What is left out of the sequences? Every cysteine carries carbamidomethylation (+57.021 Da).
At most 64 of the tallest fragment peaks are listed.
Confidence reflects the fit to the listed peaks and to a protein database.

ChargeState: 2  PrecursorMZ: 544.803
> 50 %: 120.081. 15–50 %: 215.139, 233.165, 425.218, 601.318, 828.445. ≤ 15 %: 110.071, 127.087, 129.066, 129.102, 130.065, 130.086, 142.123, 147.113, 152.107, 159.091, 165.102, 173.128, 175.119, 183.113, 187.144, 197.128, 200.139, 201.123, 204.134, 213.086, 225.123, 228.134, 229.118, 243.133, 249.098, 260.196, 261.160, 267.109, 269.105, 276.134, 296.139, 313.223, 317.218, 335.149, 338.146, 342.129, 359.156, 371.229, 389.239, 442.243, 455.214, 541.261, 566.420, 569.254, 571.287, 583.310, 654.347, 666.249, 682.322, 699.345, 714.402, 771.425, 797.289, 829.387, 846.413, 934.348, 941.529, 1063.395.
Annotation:
- 120.081: imm. F
- 129.102: y1-H2O
- 130.086: y1-NH3
- 147.113: y1
- 213.086: int(PD)
- 215.139: int(EL-CO)
- 225.123: int(EL-H2O)
- 228.134: int(LGG)
- 233.165: a2
- 243.133: int(EL)
- 260.196: y2
- 261.160: b2
- 342.129: int(PDE)
- 371.229: y3-H2O
- 389.239: y3
- 455.214: int(LPDE)
- 583.310: y5-H2O
- 601.318: y5
- 714.402: y6
- 771.425: y7
- 828.445: y8
- 941.529: y9
Proposed sequence: FLGGLPDELK (firm, 99%)
PTMs: none
Calculated monoisotopic mass: 1087.5914 Da
Cleavages seen: 8 of 9
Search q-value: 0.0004
Observed mass: 1087.591 Da
Order not shown by the fragments: P6-D7

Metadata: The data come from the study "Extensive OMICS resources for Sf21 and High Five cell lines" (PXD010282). The study's record names Spodoptera frugiperda and Trichoplusia ni. Conditions of this sample: strain: Sf21; material: cells; extract: tryptic peptides, high pH reversed-phase prefractionated; method: MaxQuant Andromeda peak list, HCD FTMS. Cleaved with trypsin. Fragment m/z values are singly charged equivalents where a charge could be assigned, and as recorded otherwise.